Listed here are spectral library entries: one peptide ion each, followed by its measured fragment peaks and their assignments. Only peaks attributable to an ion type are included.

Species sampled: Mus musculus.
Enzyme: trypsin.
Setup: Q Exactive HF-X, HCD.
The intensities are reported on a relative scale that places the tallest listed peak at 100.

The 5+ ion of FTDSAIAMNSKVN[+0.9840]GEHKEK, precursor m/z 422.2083
147.112	32	y(1)
221.129	29	a(2)
231.113	16	b(2)-H2O
249.122	33	b(2)
258.142	19	y(2)-H2O
276.155	15	y(2)
286.102	25	internal TDS-H2O
304.113	13	internal TDS
364.145	14	b(3)
364.189	31	y(6)²⁺
375.149	15	internal TDSA
451.180	25	b(4)
494.224	17	a(5)
504.203	23	b(5)-H2O
522.216	31	b(5)
535.279	21	y(9)²⁺
578.796	22	y(10)²⁺
626.820	25	y(11)-H2O²⁺
627.302	22	y(11)-NH3²⁺
635.818	100	y(11)²⁺
701.338	45	y(12)²⁺
727.368	45	y(6)
728.352	19	y(13)-NH3²⁺
736.855	36	y(13)²⁺
842.394	46	y(7)
941.465	47	y(8)
1270.621	17	y(11)
Confidence: 0.98